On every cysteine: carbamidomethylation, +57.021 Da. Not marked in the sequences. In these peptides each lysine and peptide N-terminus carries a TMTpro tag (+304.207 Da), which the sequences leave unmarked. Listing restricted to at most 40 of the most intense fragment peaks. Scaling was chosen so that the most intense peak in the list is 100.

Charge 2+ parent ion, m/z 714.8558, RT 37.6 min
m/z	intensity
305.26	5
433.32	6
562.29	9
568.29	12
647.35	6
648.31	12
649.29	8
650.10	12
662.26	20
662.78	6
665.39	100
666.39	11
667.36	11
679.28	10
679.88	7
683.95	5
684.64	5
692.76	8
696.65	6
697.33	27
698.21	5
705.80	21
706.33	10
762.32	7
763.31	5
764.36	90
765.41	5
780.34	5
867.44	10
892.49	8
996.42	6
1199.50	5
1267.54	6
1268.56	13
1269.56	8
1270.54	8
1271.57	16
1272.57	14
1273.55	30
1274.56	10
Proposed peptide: QESDQFGTGR
Probability correct: 99%
Elemental formula: C53[13C]7H94N16[15N]2O22
Precursor error: +0.3 ppm
Bonds covered: 5 of 9
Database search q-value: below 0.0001
Protein: Putative secreted protein (KY5_0172, A0A291Q0G6)
Protein positions: 71-80
Taxon: Streptomyces formicae
Measured neutral mass: 1427.697 Da
Order not shown by the fragments: F6-R10
Fragment annotation: b1 = 433.32, b2 = 562.29, y6-18 = 647.35, y6-17 = 648.31, y6 = 665.39, y6+i = 666.39, precursor-18^2 = 705.80, y7-18 = 762.32, b4 = 764.36, b4+i = 765.41, y7 = 780.34, y8 = 867.44, b5 = 892.49, y9 = 996.42

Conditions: Organism(s): Streptomyces formicae. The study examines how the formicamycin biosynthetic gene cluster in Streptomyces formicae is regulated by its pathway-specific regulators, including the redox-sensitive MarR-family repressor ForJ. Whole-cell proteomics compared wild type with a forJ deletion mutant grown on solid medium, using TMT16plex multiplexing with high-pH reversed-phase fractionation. Recorded for this sample: material: whole-cell biomass; medium: SFM agar; time: 5 days growth. The proteins were cleaved with trypsin. Instrument used: Orbitrap Eclipse. Fragmentation used: CID. Expect fragment mass errors of up to 0.5 m/z.